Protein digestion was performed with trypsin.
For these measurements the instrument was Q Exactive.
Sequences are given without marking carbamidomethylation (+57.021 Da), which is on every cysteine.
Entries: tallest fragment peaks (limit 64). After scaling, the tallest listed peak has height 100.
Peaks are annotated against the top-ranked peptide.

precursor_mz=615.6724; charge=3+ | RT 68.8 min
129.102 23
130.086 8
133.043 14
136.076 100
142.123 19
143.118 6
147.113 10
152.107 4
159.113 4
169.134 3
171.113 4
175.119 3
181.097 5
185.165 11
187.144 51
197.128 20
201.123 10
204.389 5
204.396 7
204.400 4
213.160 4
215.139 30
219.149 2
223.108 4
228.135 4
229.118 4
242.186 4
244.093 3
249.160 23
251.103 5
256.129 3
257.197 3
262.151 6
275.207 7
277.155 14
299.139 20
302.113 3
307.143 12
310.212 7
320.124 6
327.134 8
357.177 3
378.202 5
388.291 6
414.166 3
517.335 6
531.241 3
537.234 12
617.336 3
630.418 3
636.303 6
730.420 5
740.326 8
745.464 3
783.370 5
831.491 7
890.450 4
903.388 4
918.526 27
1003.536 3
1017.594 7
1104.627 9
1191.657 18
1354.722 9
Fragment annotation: y1-H2O 129.102, y1-NH3 130.086, imm Y 136.076, y1 147.113, a2 187.144, b2-H2O 197.128, b2 215.139, int. YS-CO 223.108, int. NL 228.135, int. LK 242.186, int. LY-CO 249.160, int. YS 251.103, y2-H2O 257.197, y2 275.207, int. LY 277.155, int. YY-CO 299.139, b3-H2O 310.212, int. YY 327.134, int. NLE 357.177, int. TLY 378.202, y3 388.291, int. YYS 414.166, y4 517.335, y5 630.418, y7 831.491, y8 918.526, y9 1017.594, y10 1104.627, y11 1191.657, y12 1354.722
Top candidate: ITLYYSSVSSNLELKK, firm, 99%
Formula: C84H137N19O27 | Monoisotopic mass: 1843.9931 Da | Explained intensity: 69% | Bonds covered: 12 of 15 | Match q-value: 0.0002 | Precursor neutral mass: 1843.995 Da